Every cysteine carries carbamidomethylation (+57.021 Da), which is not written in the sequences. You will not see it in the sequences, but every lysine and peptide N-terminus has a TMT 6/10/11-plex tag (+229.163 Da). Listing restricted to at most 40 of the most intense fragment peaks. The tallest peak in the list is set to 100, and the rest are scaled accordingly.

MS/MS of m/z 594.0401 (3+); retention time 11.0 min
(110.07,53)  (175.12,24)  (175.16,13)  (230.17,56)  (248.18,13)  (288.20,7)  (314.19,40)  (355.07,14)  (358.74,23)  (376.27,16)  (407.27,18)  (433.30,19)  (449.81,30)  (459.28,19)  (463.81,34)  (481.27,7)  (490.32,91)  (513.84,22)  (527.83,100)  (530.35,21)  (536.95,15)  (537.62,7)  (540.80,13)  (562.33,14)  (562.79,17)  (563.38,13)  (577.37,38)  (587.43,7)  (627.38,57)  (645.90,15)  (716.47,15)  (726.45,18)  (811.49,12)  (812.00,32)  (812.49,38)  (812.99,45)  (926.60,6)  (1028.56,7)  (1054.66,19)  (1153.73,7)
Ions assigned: {"376.27": "y1", "433.30": "y2", "490.32": "y3", "627.38": "y4", "314.19": "y4++", "726.45": "y5", "587.43": "b1", "716.47": "b2", "358.74": "b2++", "407.27": "b3++", "926.60": "b4", "463.81": "b4++", "1054.66": "b5", "527.83": "b5++", "1153.73": "b6", "577.37": "b6++", "645.90": "b7++", "110.07": "imm(H)", "230.17": "tag ion"}
Putative peptide: KEPIQVHGGK
Assignment confidence: 0.99
Next best: nothing close
Elemental formula: C72[13C]12H141N18[15N]3O20
Mass error: +0.5 ppm
Explained intensity: 62%
From protein: ATP-dependent Clp protease ATP-binding subunit ClpX (clpX, A0A222EXB9)
Neutral mass: 1779.098 Da

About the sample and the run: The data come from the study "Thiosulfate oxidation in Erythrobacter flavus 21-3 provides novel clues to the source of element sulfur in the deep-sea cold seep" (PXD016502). Biological source: Qipengyuania flava. Conditions of this sample: strain: 21-3; genome: CP032228; material: cells; genotype: wild type; medium: 2216E marine broth in artificial seawater. Proteins were cut into peptides with trypsin. Measured on Q Exactive Plus (HCD).